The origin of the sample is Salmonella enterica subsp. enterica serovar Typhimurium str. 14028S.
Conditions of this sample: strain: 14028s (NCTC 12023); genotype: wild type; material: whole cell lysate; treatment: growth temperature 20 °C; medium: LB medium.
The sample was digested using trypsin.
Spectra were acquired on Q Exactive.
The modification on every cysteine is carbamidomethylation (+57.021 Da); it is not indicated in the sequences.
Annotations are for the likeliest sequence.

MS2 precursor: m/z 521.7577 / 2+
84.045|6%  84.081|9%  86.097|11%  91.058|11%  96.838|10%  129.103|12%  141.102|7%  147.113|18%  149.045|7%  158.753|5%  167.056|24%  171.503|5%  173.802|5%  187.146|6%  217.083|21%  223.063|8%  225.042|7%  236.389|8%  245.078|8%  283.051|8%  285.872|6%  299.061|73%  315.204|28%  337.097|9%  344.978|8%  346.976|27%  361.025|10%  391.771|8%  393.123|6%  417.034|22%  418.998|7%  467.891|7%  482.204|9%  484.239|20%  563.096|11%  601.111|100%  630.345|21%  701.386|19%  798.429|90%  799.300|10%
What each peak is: 147.113 -> y1, 315.204 -> y3, 630.345 -> y6, 701.386 -> y7, 245.078 -> b2, 129.103 -> y1-H2O, 217.083 -> a2, 484.239 -> internal PASLD, 84.045 -> Imm-E-H2O, 84.081 -> Imm-K-NH3, 86.097 -> Imm-L/I
Sequence: DEPASLDPAK
Estimated confidence: near certain, 99%
Alternative assignments: none
PTMs: none
Chemical formula: C44H71N11O18
Calculated monoisotopic mass: 1041.4979 Da
Precursor error: +2.9 ppm
Cleavages seen: 5 of 9
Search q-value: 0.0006
Precursor neutral mass: 1041.501 Da